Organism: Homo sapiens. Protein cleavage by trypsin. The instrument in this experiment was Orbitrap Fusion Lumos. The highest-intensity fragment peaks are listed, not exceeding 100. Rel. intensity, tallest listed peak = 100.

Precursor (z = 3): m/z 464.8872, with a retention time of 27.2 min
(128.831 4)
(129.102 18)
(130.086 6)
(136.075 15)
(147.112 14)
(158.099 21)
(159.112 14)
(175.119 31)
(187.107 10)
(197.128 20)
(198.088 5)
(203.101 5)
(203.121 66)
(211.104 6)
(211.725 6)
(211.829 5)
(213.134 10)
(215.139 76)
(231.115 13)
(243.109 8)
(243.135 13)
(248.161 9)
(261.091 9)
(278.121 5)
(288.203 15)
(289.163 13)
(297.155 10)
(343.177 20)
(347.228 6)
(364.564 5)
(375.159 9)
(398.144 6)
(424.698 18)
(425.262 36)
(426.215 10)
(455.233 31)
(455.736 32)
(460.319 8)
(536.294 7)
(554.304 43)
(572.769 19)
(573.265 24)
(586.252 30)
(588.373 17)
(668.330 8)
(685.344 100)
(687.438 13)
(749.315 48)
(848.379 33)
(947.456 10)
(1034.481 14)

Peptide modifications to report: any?
Yes. What should be reported: carbamidomethylation on C8.

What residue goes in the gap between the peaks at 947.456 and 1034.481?
The residue matching the gap of 87.025 is serine (S), residue mass 87.032.

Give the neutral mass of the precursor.
The calculation (m/z − 1.00728) × 3 returns 1391.640 Da.

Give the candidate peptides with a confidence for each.
* MVQSVVYC(cam)HGGR (0.99)

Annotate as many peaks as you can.
136.075 imm. Y
175.119 y1
203.121 a2
231.115 b2
289.163 y3
375.159 y6²⁺
424.698 y7²⁺
426.215 y4
572.769 y10-H2O²⁺
573.265 y10-NH3²⁺
586.252 y5
749.315 y6
848.379 y7
947.456 y8
1034.481 y9

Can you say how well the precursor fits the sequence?
m/z (calc) = 464.8886; error = -2.9 ppm.

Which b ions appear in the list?
b2.

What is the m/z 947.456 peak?
m/z 947.456: y8, the last 8 residues (VVYCHGGR), charge 1+.